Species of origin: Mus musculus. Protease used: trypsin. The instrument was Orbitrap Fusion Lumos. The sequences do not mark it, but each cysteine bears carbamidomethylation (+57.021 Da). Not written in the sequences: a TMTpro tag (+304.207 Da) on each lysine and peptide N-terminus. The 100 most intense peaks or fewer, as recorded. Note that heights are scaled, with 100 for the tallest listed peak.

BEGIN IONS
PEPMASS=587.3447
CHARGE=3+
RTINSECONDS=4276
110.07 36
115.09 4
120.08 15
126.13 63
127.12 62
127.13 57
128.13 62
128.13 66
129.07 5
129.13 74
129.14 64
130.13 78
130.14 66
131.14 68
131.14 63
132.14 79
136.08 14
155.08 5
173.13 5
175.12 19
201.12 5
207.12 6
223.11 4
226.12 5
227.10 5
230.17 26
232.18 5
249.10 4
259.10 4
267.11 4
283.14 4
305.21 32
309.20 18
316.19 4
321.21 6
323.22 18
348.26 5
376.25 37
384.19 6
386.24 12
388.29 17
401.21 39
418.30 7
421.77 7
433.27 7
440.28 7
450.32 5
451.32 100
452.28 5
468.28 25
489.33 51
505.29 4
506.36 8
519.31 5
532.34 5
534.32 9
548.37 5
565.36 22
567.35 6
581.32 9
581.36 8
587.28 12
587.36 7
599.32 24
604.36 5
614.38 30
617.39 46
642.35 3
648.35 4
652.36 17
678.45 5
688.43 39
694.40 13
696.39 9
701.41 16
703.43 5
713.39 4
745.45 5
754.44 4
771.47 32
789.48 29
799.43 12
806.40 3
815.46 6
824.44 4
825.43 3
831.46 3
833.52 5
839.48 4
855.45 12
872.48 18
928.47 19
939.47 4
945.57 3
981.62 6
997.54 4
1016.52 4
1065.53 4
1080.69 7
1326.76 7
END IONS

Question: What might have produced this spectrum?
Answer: ALQATVGNSYK
Conf.: very strong, 99%

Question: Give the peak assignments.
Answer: 126.13 = tag reporter; 127.12 = tag reporter; 127.13 = tag reporter; 128.13 = tag reporter; 128.13 = tag reporter; 129.13 = tag reporter; 129.14 = tag reporter; 130.13 = tag reporter; 130.14 = tag reporter; 131.14 = tag reporter; 131.14 = tag reporter; 132.14 = tag reporter; 136.08 = immonium Y; 259.10 = GNS internal; 305.21 = whole tag; 348.26 = a1; 376.25 = b1; 451.32 = y1; 489.33 = b2; 614.38 = y2; 617.39 = b3; 688.43 = b4; 701.41 = y3; 771.47 = b5-H2O; 789.48 = b5; 815.46 = y4; 855.45 = y5-NH3; 872.48 = y5; 945.57 = b7